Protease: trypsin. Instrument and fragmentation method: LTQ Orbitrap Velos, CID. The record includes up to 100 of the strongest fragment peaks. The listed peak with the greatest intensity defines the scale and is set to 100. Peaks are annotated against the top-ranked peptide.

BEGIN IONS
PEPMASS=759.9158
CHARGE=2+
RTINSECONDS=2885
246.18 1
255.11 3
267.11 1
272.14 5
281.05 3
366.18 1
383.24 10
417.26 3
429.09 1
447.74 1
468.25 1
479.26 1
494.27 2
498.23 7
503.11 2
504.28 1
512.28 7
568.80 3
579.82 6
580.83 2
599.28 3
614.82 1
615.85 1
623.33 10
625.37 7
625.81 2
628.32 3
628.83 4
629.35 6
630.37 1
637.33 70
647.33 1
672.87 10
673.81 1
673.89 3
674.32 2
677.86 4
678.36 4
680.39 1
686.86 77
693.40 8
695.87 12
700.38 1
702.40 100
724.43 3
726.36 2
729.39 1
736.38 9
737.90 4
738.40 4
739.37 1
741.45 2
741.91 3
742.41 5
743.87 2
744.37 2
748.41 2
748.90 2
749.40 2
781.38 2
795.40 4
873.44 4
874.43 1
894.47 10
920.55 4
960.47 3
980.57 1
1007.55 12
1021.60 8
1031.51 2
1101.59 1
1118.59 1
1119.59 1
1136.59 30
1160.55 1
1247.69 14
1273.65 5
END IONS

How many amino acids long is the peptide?
13 residues long.

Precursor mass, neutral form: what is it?
Applying (m/z − 1.00728) × 2 yields 1517.817 Da.

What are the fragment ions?
246.18 is y2 +VK, 383.24 is y3 +H, 512.28 is y4 +Q(deam), 625.37 is y5 +I, 724.43 is y6 +V, 920.55 is y8 +PV, 1021.60 is y9 +T, 1247.69 is y11 +PQ(deam), 702.40 is y12 2+ +R, 272.14 is b2 +DR, 498.23 is b4 +PQ(deam), 599.28 is b5 +T, 795.40 is b7 +PV, 894.47 is b8 +V, 447.74 is b8 2+, 1007.55 is b9 +I, 504.28 is b9 2+, 1136.59 is b10 +Q(deam), 568.80 is b10 2+, 1273.65 is b11 +H, 637.33 is b11 2+, 686.86 is b12 2+ +V, 494.27 is y4-H2O, 693.40 is y12-H2O 2+, 255.11 is b2-NH3, 1118.59 is b10-H2O, 628.32 is b11-H2O 2+, 677.86 is b12-H2O 2+, 366.18 is int(Q(deam)HV), 479.26 is int(VIQ(deam)H), 628.83 is b11-H2O 2+ iso1, 678.36 is b12-H2O 2+ iso1, 1119.59 is b10-H2O iso1

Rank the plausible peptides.
DRPQ(deam)TPVVIQ(deam)HVK - almost certain